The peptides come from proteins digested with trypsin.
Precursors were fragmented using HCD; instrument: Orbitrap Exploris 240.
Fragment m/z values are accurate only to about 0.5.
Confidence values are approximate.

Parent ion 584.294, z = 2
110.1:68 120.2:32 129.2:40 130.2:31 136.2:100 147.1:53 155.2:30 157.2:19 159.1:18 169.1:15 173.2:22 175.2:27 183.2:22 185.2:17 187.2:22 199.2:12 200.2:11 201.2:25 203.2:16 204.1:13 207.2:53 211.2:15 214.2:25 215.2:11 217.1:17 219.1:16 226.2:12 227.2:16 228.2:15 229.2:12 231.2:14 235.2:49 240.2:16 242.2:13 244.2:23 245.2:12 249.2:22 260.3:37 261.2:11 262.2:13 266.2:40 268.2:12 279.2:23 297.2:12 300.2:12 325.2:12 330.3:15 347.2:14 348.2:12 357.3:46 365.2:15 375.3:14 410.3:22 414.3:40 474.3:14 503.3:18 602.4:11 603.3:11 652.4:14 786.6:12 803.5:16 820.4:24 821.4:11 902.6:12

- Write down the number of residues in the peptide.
  The peptide is 11 residues long.

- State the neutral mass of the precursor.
  1166.573 Da. Working: subtract the proton mass 1.00728 from the m/z, then multiply by 2.

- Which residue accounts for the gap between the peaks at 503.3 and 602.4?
  A gap of 99.1 fits valine (V), residue mass 99.1.

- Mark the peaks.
  147.1 (y1), 503.3 (y5), 602.4 (y6), 820.4 (y8), 235.2 (b2), 129.2 (y1-H2O), 187.2 (y2-NH3), 217.1 (b2-H2O), 330.3 (b3-H2O), 207.2 (a2), 821.4 (y8 isotope)

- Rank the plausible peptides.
  YAISMVNNAGK (prob. 99%)

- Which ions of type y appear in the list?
  y1, y5, y6 and y8.

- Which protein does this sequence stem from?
  Replication protein A subunit (LOC725934, A0A7M7L944), residues 80 to 90.